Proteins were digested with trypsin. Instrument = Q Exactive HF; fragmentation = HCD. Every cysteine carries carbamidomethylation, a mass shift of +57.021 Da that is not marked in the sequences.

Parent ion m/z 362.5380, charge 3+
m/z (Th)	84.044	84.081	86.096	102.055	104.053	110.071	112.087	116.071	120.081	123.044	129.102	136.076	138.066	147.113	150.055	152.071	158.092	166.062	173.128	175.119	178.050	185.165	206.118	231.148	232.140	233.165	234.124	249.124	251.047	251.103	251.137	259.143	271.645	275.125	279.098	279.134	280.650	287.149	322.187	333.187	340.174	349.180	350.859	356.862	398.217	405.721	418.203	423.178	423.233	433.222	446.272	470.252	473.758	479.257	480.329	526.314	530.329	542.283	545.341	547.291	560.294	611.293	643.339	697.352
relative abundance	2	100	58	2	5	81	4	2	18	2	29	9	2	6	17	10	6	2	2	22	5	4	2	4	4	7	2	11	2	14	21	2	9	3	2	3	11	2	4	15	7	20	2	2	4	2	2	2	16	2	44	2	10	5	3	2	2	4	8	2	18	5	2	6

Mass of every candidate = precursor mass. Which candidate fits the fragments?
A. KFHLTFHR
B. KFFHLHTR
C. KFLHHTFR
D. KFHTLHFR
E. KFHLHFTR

It is C, KFLHHTFR. Matched b and y ions by option: 6 for A, 7 for B, 10 for C, 4 for D and 7 for E.

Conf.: 99%
Matched peaks: 175.119 -> y1; 322.187 -> y2; 423.233 -> y3; 560.294 -> y4; 280.650 -> y4 2+; 697.352 -> y5; 349.180 -> y5 2+; 405.721 -> y6 2+; 479.257 -> y7 2+; 526.314 -> b4; 158.092 -> y1-NH3; 542.283 -> y4-H2O; 271.645 -> y4-H2O 2+; 340.174 -> y5-H2O 2+; 470.252 -> y7-H2O 2+; 259.143 -> b2-NH3; 356.862 -> prec-NH3 3+; 249.124 -> internal-TF; 275.125 -> internal-HH; 398.217 -> internal-FLH; 84.081 -> imm. K-NH3; 86.096 -> imm. L/I; 110.071 -> imm. H; 112.087 -> imm. R-NH3; 120.081 -> imm. F